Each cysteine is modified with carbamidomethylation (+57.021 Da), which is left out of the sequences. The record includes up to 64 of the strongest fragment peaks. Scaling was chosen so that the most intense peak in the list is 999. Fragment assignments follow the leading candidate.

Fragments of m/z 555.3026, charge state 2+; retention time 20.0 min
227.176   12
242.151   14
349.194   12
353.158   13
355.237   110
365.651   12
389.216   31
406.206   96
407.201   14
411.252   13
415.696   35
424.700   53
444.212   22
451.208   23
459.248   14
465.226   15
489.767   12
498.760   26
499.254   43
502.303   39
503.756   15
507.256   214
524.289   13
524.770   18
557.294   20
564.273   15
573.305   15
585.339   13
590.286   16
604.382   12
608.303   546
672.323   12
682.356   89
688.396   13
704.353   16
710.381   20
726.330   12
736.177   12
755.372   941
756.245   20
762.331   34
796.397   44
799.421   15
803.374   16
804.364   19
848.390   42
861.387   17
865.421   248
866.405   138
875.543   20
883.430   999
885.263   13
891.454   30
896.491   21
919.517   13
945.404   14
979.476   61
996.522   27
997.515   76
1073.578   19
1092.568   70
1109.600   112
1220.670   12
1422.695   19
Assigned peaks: {"227.18": "b2", "242.15": "internal LQ", "355.24": "b3", "406.21": "y4", "498.76": "y9 2+", "502.30": "b4", "507.26": "y5", "585.34": "b5-H2O", "590.29": "y6-H2O", "608.30": "y6", "755.37": "y7", "865.42": "y8-H2O", "866.41": "y8-NH3", "883.43": "y8", "979.48": "y9-NH3", "996.52": "y9", "1109.60": "precursor"}
Possible peptides:
  LLQFTTGSSR (0.99)
Chemical formula: C48H80N14O16; Cleavages seen: 6 of 9; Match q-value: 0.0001; Precursor neutral mass: 1108.591 Da

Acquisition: The sample derives from Phytophthora nicotianae. The sample: material: zoospore flagella membrane fraction; time: zoospore stage; medium: V8 liquid medium, then 2% water agar for 7 days, zoospores released in water; extract: membrane-enriched (Mem-PER), SDS-PAGE gel band in-gel tryptic digest. The proteins were cleaved with trypsin. Measured on timsTOF Pro.